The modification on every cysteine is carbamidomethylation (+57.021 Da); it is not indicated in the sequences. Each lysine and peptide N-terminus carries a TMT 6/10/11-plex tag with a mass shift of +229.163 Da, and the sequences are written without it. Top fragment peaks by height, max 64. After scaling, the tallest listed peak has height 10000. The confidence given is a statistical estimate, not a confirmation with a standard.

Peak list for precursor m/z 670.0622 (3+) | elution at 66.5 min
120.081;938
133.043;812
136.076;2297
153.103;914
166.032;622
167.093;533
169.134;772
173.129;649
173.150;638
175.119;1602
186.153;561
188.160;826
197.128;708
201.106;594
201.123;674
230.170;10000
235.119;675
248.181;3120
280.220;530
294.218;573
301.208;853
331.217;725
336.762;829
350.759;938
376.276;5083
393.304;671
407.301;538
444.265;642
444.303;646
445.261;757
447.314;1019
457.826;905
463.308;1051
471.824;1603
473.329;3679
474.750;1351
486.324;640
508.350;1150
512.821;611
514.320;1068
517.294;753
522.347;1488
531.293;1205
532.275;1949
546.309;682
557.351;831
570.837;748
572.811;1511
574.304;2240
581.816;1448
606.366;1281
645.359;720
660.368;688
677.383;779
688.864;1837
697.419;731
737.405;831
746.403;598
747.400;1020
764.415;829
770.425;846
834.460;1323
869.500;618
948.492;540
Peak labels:
- 376.28: y1 +K
- 606.37: y3 +TE
- 737.41: y4 +M
- 834.46: y5 +P
- 294.22: b1 2+ +K
- 350.76: b2 2+ +I
- 407.30: b3 2+ +I
- 471.82: b4 2+ +E
- 522.35: b5 2+ +T
- 463.31: b4-NH3 2+
- 230.17: whole tag
Best hit: KIIETMPMTEK
Chance of being right: 99%
Chemical formula: C81[13C]12H161N16[15N]3O24S2; Intensity explained: 32%; Backbone bonds with an ion: 9 of 10; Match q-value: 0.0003; Protein match: Acyl-CoA-binding domain-containing protein 5 (Acbd5, Q5XG73); Location: 126-136; Taxon: Mus musculus; Neutral mass: 2007.165 Da; Residues the ladder does not order: T9-E10

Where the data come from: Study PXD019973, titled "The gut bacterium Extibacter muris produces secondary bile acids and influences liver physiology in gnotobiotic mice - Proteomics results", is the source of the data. Species of origin: Mus musculus. Conditions of this sample: material: liver. Proteolytic enzyme: trypsin. Mass spectrometer used: Q Exactive HF.